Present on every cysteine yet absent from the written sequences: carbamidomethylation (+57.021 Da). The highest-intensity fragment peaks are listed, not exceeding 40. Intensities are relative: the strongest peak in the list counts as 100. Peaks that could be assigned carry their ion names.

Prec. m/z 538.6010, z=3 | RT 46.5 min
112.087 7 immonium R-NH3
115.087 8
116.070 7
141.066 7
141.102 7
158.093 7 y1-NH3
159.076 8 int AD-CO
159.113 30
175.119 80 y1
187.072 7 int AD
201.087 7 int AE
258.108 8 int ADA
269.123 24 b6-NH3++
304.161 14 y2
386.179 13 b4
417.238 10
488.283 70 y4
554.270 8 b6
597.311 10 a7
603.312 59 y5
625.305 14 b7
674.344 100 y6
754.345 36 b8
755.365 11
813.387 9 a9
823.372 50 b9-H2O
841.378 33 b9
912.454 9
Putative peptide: GGDRPAAESVADAIER (0.99)
PTMs: none
Chemical formula: C65H108N22O26
Calculated monoisotopic mass: 1612.7805 Da
Precursor mass error: +0.4 ppm
Intensity explained: 86%
Backbone bonds with an ion: 10 of 15
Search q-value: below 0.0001
Order not fixed by the main ion series: G1-R4, P5-A6, A13-I14

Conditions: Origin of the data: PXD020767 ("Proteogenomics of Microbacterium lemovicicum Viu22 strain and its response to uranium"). Species: Microbacterium sp. LEw-1055. Sample details: strain: Viu22. The proteins underwent trypsin digestion. Data were collected on Q Exactive HF.